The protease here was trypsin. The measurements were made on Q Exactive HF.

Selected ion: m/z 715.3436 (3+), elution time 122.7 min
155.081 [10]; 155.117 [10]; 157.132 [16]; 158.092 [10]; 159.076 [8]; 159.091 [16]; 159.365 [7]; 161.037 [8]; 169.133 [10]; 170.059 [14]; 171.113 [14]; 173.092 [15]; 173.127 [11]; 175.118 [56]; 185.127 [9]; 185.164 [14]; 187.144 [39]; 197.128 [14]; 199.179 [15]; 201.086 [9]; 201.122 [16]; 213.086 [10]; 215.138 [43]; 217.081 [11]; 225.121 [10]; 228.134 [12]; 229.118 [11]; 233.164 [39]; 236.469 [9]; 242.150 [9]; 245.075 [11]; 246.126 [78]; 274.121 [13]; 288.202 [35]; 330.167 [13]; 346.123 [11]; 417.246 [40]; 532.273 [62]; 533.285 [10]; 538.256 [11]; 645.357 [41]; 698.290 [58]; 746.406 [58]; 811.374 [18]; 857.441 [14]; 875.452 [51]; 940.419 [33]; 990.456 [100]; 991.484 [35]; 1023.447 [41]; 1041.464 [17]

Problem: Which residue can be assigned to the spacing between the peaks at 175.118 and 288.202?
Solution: Gap: 113.084 | Match: leucine or isoleucine (L/I) | Residue mass: 113.084

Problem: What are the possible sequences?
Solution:
1. TALHDC(cam)LETIDETLDELR: confident

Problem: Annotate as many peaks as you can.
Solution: 175.118 y1; 288.202 y2; 417.246 y3; 532.273 y4; 645.357 y5; 746.406 y6; 875.452 y7; 990.456 y8; 173.092 b2; 538.256 b5; 698.290 b6; 811.374 b7; 940.419 b8; 1041.464 b9; 158.092 y1-NH3; 857.441 y7-H2O; 155.081 b2-H2O; 1023.447 b9-H2O; 157.132 int(AL-CO); 185.127 int(AL); 187.144 int(TI-CO); 197.128 int(TI-H2O); 201.122 int(ID-CO); 215.138 int(TI); 217.081 int(DE-CO); 229.118 int(ID); 245.075 int(DE); 246.126 int(C(cam)L-CO); 274.121 int(C(cam)L); 330.167 int(TID); 346.123 int(DET)

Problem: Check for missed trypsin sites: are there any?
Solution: The peptide contains none.

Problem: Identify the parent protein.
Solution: pectinesterase (GLYMA_07G046000, K7KZN7), residues 141 to 158; number of other genes with the same peptide: 1.